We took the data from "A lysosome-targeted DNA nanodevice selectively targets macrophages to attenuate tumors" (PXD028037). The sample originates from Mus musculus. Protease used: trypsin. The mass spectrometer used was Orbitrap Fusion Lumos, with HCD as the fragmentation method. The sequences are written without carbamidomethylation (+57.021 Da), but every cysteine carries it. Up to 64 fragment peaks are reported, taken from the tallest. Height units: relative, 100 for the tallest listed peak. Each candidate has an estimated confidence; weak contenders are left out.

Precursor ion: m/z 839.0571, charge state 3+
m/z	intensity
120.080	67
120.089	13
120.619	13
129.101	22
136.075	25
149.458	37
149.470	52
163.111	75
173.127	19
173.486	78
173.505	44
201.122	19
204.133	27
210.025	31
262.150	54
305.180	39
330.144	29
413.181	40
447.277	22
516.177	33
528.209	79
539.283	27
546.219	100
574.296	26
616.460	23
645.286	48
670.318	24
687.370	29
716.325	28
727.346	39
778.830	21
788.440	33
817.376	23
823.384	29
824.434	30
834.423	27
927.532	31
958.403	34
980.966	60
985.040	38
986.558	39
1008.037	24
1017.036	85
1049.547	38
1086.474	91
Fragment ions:
120.080 → Imm-F
129.101 → y1-H2O
136.075 → Imm-Y
173.127 → int SL-CO
201.122 → int SL
204.133 → y2
305.180 → y3
330.144 → b3
413.181 → b4-H2O
528.209 → b5-H2O
539.283 → y5
546.219 → b5
645.286 → b6
670.318 → y6
716.325 → b7
727.346 → y7
817.376 → b8
958.403 → y9
1086.474 → y11
Possible sequences:
1. (-17.03)-QAFTDVATGSLGQGLGAACGMAYTGK [fairly high]
Modified residues: cyclisation to pyroglutamate on the N-terminus
Molecular formula: C107H167N29O37S2
Calculated monoisotopic mass: 2514.1519 Da
Mass error: -1.0 ppm
Intensity explained: 44%
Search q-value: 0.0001
Taxon: Mus musculus
Order not fixed by the main ion series: Q1-F3, T4-D5, G9-L15, G16-A17, A18-C19, A22-Y23, G25-K26